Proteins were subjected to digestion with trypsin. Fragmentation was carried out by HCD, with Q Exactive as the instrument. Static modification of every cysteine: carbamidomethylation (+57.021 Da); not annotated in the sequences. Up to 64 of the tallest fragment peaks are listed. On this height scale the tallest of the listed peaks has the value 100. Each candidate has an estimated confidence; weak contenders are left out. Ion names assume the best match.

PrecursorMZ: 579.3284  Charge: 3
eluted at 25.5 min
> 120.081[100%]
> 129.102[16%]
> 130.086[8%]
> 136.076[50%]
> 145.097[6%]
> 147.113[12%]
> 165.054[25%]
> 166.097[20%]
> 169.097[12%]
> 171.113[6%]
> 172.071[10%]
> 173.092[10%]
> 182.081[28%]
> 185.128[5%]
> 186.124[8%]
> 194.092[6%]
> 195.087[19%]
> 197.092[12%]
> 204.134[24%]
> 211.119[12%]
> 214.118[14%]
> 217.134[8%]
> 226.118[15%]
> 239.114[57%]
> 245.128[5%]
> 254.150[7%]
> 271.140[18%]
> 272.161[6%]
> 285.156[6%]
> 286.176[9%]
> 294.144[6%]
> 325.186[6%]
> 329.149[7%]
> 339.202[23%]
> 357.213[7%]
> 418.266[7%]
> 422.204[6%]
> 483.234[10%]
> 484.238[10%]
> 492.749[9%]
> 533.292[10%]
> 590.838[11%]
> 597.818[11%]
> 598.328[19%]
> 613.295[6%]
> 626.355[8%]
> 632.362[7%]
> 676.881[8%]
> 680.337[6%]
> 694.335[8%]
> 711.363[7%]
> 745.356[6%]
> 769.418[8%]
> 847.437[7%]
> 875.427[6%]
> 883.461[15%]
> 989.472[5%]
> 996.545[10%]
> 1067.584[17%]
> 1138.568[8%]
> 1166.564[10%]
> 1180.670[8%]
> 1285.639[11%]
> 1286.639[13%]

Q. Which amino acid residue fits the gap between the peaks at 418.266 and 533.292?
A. For a gap of 115.026, the match is aspartate (D), with residue mass 115.027.

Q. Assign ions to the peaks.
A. 147.113 = y1; 204.134 = y2; 418.266 = y4; 533.292 = y5; 632.362 = y6; 769.418 = y7; 883.461 = y8; 996.545 = y9; 1067.584 = y10; 1180.670 = y11; 590.838 = y11^2; 626.355 = y12^2; 676.881 = y13^2; 214.118 = b2; 271.140 = b3; 129.102 = y1-H2O; 130.086 = y1-NH3; 197.092 = b2-NH3; 186.124 = a2; 254.150 = int GLT-H2O; 272.161 = int GLT; 285.156 = int NGL; 286.176 = int LTA; 357.213 = int TALA

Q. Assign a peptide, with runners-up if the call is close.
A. VNGLTALAINHVDTIGK
Match probability: 99%

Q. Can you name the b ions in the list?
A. b2 and b3.